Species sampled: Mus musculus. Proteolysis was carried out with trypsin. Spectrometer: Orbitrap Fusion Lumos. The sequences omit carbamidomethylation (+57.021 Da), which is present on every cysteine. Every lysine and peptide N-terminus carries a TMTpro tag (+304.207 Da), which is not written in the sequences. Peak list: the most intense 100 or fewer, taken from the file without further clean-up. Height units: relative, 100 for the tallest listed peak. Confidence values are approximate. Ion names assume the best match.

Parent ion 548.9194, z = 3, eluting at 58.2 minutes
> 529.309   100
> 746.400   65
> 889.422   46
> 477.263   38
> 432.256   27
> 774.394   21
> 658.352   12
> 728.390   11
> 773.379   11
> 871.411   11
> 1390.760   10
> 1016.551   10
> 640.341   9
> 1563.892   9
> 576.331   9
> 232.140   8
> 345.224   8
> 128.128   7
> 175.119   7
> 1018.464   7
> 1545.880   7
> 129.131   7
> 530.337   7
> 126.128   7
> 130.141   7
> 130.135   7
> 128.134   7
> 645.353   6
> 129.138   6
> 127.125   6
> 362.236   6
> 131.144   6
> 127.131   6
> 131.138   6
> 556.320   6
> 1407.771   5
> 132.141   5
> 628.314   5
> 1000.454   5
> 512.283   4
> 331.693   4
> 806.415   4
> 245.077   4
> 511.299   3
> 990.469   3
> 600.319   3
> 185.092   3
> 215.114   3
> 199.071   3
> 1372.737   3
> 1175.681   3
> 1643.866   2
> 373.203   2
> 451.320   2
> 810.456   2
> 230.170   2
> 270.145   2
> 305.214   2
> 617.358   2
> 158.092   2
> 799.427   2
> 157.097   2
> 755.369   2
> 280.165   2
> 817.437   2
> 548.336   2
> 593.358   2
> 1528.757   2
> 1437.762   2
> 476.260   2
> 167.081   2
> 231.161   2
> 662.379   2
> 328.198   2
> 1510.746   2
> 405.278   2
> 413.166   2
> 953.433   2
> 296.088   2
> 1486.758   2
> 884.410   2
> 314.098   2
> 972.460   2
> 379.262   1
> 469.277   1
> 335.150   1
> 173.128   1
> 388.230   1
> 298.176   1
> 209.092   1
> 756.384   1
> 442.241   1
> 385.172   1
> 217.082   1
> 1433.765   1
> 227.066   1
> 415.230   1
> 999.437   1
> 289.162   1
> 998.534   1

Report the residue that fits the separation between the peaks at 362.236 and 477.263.
Gap 115.027: aspartate (D), residue mass 115.027.

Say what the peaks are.
126.128 reporter
127.125 reporter
127.131 reporter
128.128 reporter
128.134 reporter
129.131 reporter
129.138 reporter
130.135 reporter
130.141 reporter
131.138 reporter
131.144 reporter
132.141 reporter
157.097 int PS-CO
158.092 y1-NH3
167.081 int PS-H2O
175.119 y1
185.092 int PS
215.114 y2-NH3
217.082 int ED-CO
227.066 int ED-H2O
232.140 y2
245.077 int ED
280.165 int PSL-H2O
298.176 int PSL
305.214 tag ion
328.198 y3-NH3
345.224 y3
362.236 b1
415.230 y4-NH3
432.256 y4
477.263 b2
511.299 y5-H2O
512.283 y5-NH3
529.309 y5
576.331 b3
640.341 y6-H2O
645.353 b4-H3PO4
658.352 y6
755.369 y7-H2O
773.379 y7
774.394 b5-H3PO4
884.410 y8-H2O
889.422 b6-H3PO4
1018.464 b7-H3PO4

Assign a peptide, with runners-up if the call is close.
GDVS(ph)EDEPSLGR
Assignment confidence: very strong, 99%

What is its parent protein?
mRNA cap guanine-N(7) methyltransferase (Rnmt, Q9D0L8), residues 97 to 108.

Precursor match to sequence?
The theoretical value, m/z 548.9194, yields a relative error of 0.0 ppm.

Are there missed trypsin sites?
There are none.